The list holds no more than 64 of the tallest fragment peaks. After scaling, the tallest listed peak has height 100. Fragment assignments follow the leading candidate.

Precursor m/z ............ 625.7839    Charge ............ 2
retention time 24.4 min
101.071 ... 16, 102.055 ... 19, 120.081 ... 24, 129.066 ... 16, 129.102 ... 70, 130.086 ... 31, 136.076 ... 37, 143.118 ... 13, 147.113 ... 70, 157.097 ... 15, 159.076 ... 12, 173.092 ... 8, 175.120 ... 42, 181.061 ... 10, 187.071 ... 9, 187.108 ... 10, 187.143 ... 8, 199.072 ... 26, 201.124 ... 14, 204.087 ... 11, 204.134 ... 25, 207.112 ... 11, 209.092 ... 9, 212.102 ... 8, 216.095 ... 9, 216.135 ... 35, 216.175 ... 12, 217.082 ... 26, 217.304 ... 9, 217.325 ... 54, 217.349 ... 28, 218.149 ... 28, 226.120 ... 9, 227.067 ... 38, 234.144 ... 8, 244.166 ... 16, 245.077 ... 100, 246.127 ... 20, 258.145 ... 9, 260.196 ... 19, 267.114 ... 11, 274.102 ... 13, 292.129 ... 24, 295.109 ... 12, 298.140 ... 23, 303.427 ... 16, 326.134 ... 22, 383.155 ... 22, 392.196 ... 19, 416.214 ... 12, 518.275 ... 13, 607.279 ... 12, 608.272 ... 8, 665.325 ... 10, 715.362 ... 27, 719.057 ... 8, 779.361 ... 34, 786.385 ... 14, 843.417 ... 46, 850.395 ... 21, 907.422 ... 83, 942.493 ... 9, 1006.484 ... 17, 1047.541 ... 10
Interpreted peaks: y1 at 147.113 | y2 at 260.196 | y4 at 518.275 | y5 at 665.325 | y6 at 779.361 | y7 at 850.395 | y8 at 907.422 | y9 at 1006.484 | b2 at 245.077 | y1-H2O at 129.102 | y1-NH3 at 130.086 | y6-CH4SO at 715.362 | y8-CH4SO at 843.417 | y9-CH4SO at 942.493 | b2-H2O at 227.067 | b3-H2O at 326.134 | b4-H2O at 383.155 | a1 at 102.055 | a2 at 217.082
Likeliest peptide: EDVGANM[+15.9949]EEIK 99%
Calculated monoisotopic mass: 1249.5496 Da
Precursor mass error: +2.9 ppm
Cleavages seen: 8 of 10
Taxon: Mus musculus
Order taken from the database: E1-D2

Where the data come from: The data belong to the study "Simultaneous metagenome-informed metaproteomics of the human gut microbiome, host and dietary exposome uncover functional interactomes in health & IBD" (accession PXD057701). Organisms in this study: Homo sapiens and Mus musculus. Metagenome-informed metaproteomics of stool and mucosa was used to profile host, dietary and microbial proteins together in mice and humans under colonization, diet changes, antibiotic perturbation and inflammation. These runs are mouse stool samples taken at different days of an antibiotic (ampicillin) perturbation. Enzymatic digestion was performed using trypsin. The fragmentation method was HCD.